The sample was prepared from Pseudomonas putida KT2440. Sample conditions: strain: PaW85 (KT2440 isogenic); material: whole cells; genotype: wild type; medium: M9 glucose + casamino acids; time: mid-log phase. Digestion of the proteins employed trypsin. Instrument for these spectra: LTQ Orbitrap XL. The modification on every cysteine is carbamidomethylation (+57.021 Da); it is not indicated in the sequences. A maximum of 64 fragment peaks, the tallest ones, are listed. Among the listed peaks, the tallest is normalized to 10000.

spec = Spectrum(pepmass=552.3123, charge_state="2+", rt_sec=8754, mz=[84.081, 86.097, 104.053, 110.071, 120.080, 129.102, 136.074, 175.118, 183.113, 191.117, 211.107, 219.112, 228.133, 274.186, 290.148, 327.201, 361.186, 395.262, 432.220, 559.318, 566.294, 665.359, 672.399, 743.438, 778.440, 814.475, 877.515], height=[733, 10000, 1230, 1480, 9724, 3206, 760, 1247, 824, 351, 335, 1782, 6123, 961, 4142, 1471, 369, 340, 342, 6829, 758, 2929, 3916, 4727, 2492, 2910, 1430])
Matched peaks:
175.118 → y1
274.186 → y2
559.318 → y5
672.399 → y6
743.438 → y7
814.475 → y8
290.148 → b3
361.186 → b4
432.220 → b5
191.117 → int AF-CO
219.112 → int AF
86.097 → Imm-L/I
120.080 → Imm-F
Possible identities:
1. AAFAALGVEVR 99%
Modified residues: none
Molecular formula: C50H82N14O14
Calculated monoisotopic mass: 1102.6135 Da
Mass error: -3.1 ppm
Share of listed intensity explained: 66%
Backbone bonds with an ion: 6 of 10
Measured neutral mass: 1102.610 Da
Stretches of unproven order: A1-F3, G7-E9
Probably co-isolated: LNVLVNTFGK [z=2] - b2 228.133, b3 327.201, y5 566.294, y6 665.359, y7 778.440, y8 877.515